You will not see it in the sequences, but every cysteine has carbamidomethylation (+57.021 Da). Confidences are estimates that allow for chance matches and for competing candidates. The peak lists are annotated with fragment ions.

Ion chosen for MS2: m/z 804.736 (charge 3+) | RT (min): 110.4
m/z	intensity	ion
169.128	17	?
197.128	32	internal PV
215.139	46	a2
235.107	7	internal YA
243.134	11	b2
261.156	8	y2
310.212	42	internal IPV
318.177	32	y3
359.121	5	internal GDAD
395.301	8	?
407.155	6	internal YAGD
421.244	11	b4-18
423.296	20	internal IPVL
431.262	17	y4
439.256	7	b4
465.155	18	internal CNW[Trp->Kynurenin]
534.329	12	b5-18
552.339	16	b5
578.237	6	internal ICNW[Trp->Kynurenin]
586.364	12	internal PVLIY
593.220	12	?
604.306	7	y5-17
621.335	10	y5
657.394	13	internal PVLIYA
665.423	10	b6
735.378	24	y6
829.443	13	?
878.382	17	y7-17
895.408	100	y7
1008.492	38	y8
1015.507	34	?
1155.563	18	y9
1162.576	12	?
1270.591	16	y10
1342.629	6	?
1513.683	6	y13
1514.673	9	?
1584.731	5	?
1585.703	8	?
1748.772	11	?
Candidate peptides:
1. EIPVLIYAGDADFICNW[Trp->Kynurenin]LGNK (90%)
PTMs: oxidation to kynurenine on W17
Intensity explained: 81%
Bond coverage: 14 of 20
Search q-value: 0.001
Residues whose order the peaks leave open: E1-I2, P3-V4, Y7-A8, G9-A11, N20-K21

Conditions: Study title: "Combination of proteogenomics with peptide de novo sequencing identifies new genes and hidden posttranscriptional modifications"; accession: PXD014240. The specimen is from Sordaria macrospora. Experimental condition: strain: R19027 (wild type); genotype: wild type; genome: PRJNA391581; material: mycelium; time: 7 days; medium: BMM liquid medium; method: trypsin digestion, pH 8. The peptides come from proteins digested with trypsin.